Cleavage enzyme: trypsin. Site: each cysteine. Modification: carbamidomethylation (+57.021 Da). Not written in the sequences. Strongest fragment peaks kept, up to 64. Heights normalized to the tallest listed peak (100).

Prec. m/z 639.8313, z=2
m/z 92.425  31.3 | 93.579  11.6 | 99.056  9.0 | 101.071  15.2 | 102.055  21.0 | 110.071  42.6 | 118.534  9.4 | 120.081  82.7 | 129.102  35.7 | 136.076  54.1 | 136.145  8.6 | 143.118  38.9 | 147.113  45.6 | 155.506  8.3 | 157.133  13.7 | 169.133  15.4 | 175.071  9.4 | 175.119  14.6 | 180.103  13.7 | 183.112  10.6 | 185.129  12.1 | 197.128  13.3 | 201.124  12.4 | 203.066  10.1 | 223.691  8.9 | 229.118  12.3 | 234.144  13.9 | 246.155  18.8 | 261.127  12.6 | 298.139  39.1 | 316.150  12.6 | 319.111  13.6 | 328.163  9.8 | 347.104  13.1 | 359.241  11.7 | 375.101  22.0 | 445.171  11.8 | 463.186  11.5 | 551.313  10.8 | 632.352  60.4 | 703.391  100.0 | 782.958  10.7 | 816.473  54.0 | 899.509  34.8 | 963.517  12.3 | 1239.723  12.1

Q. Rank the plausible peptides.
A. DSIM[+15.9949]LACILAR, probability 0.99

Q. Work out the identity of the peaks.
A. 175.071 a2; 175.119 y1; 203.066 b2; 246.155 y2; 298.139 b3-18; 316.150 b3; 359.241 y3; 445.171 b4-18; 463.186 b4; 632.352 y5; 703.391 y6; 816.473 y7; 899.509 y8-64; 963.517 y8

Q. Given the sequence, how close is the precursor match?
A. Expected m/z 639.8309; deviation +0.7 ppm.

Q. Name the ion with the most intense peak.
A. For m/z 703.391, the assignment is y6: the last 6 residues (ACILAR), charge 1+.

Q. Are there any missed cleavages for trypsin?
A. Count: 0.

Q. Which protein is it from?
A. tRNA 2-thiocytidine(32) synthetase TtcA (B0X69_00150, A0A4Y4XCN1, Helicobacter pylori), residues 38 to 48 (shared; other genes: 25).